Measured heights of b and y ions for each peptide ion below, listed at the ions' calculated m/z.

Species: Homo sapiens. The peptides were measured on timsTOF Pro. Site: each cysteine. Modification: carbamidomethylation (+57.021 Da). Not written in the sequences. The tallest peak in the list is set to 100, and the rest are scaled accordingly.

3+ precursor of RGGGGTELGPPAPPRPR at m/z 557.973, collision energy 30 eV
272.172 32 y2
311.693 82 y5++
385.194 46 b5
395.738 48 y7++
428.273 64 y3
444.264 54 y8++
472.775 49 y9++
486.242 52 b6
525.326 84 y4
529.317 16 y10++
615.285 96 b7
622.378 100 y5
693.415 34 y6
700.873 85 b15++
701.383 57 y14++
728.369 50 b8
729.894 29 y15++
758.405 47 y16++
785.390 69 b9
790.468 44 y7
882.443 10 b10
887.521 54 y8
1050.533 12 b12

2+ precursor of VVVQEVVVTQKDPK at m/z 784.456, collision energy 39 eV
199.144 64 b2
244.166 100 y2
298.213 20 b3
359.193 36 y3
426.271 41 b4
487.287 34 y4
555.314 85 b5
615.346 33 y5
654.382 53 b6
716.394 58 y6
753.451 17 b7
815.462 45 y7
852.519 52 b8
914.531 49 y8
1013.599 9 y9
1270.700 9 y11
1324.747 27 b12
1369.769 8 y12

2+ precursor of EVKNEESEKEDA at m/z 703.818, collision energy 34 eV
334.124 100 y3
462.219 89 y4
591.262 30 y5
600.299 38 b5
678.294 39 y6
729.341 14 b6
807.337 65 y7
936.379 35 y8
945.416 73 b8
1050.422 69 y9

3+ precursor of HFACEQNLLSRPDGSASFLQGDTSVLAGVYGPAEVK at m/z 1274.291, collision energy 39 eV
285.135 100 b2
356.172 32 b3
543.314 87 y5
600.335 37 y6
763.398 35 y7
784.867 97 b13++
1158.545 65 b21++

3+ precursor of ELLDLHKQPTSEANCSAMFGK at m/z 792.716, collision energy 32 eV
204.134 20 y2
243.134 100 b2
351.203 38 y3
356.218 63 b3
471.245 24 b4
489.274 21 b8++
493.215 49 y9++
553.280 9 y5
584.329 9 b5
588.325 29 b10++
631.841 32 b11++
640.312 10 y6
700.303 36 y13++
731.880 57 b13++
800.343 19 y7
828.379 58 y15++
849.483 36 b7
896.909 24 y16++
914.386 9 y8
947.952 49 b17++
953.451 38 y17++
977.541 9 b8
985.423 21 y9
1010.964 27 y18++
1013.472 57 b18++
1067.506 26 y19++
1087.006 81 b19++
1124.048 10 y20++
1201.498 21 y11

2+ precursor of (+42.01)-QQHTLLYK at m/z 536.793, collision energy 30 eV
299.135 18 b2
310.176 76 y2
423.260 25 y3
536.344 28 y4
537.242 54 b4
650.326 100 b5
763.410 40 b6
774.451 48 y6
926.473 35 b7

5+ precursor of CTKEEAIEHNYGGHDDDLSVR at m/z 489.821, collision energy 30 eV
361.219 51 y3
390.181 30 b3
474.303 75 y4
478.725 61 y8++
589.330 36 y5
648.266 35 b5
704.357 100 y6
819.384 48 y7
1070.486 43 y10

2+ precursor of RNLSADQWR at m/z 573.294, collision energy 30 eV
271.151 100 b2
361.198 51 y2
384.235 14 b3
471.267 47 b4
489.257 94 y3
542.305 13 b5
657.331 94 b6
675.321 30 y5
762.353 77 y6
785.390 14 b7
875.437 71 y7
989.480 42 y8

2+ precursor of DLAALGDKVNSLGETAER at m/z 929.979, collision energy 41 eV
371.193 100 b4
541.298 27 b6
656.325 71 b7
662.310 41 y6
784.420 67 b8
862.427 15 y8
883.488 70 b9
976.469 89 y9
1075.538 13 y10
1197.647 13 b12
1203.633 65 y11
1318.660 26 y12
1375.681 26 y13